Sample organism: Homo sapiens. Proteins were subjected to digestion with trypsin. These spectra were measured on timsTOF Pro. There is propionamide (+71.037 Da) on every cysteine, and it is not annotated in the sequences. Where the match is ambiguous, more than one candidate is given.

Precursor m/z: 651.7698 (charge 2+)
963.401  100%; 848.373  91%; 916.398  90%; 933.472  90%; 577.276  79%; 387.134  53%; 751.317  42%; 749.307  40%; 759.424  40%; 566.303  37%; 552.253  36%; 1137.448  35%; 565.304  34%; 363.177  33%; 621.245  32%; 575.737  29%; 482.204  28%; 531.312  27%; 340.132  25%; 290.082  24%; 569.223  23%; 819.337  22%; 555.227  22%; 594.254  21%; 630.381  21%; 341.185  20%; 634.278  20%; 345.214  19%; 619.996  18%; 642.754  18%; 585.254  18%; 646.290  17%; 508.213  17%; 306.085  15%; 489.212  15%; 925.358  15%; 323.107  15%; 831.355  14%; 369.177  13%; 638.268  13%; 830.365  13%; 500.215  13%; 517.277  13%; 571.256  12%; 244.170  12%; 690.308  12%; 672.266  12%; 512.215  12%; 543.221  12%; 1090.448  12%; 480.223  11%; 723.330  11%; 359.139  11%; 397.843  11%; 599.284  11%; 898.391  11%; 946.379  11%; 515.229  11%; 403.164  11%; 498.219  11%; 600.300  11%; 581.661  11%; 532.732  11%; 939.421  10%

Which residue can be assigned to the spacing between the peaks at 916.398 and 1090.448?
The spacing of 174.050 matches cysteine (C) with propionamide, whose residue mass is 174.046.

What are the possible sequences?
{"DPCPHQVDCF": "99%"}

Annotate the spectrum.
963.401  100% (b8); 848.373  91% (b7); 916.398  90% (y7); 933.472  90% (unknown); 577.276  79% (int(PHQVD)); 387.134  53% (b3); 751.317  42% (int(PHQVDC)); 749.307  40% (b6); 759.424  40% (unknown); 566.303  37% (unknown); 552.253  36% (unknown); 1137.448  35% (b9); 565.304  34% (unknown); 363.177  33% (int(PHQ)); 621.245  32% (b5); 575.737  29% (unknown); 482.204  28% (b8(2+)); 531.312  27% (unknown); 340.132  25% (y2); 290.082  24% (int(DC)); 569.223  23% (b9(2+)); 819.337  22% (unknown); 555.227  22% (unknown); 594.254  21% (y9(2+)); 630.381  21% (unknown); 341.185  20% (unknown); 634.278  20% (int(PCPHQ)); 345.214  19% (unknown); 619.996  18% (unknown); 642.754  18% (unknown); 585.254  18% (unknown); 646.290  17% (unknown); 508.213  17% (unknown); 306.085  15% (unknown); 489.212  15% (unknown); 925.358  15% (unknown); 323.107  15% (unknown); 831.355  14% (unknown); 369.177  13% (unknown); 638.268  13% (unknown); 830.365  13% (b7-H2O); 500.215  13% (unknown); 517.277  13% (unknown); 571.256  12% (unknown); 244.170  12% (unknown); 690.308  12% (unknown); 672.266  12% (unknown); 512.215  12% (unknown); 543.221  12% (unknown); 1090.448  12% (y8); 480.223  11% (int(HQVD)); 723.330  11% (unknown); 359.139  11% (a3); 397.843  11% (unknown); 599.284  11% (unknown); 898.391  11% (y7-H2O); 946.379  11% (b8-NH3); 515.229  11% (unknown); 403.164  11% (unknown); 498.219  11% (unknown); 600.300  11% (unknown); 581.661  11% (unknown); 532.732  11% (unknown); 939.421  10% (unknown)

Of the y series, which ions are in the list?
y2, y7, y8 and y9.

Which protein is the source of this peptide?
Gap junction alpha-1 protein (GJA1, P17302), residues 190 to 199.

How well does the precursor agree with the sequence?
+6.3 ppm, based on a calculated m/z of 651.7657.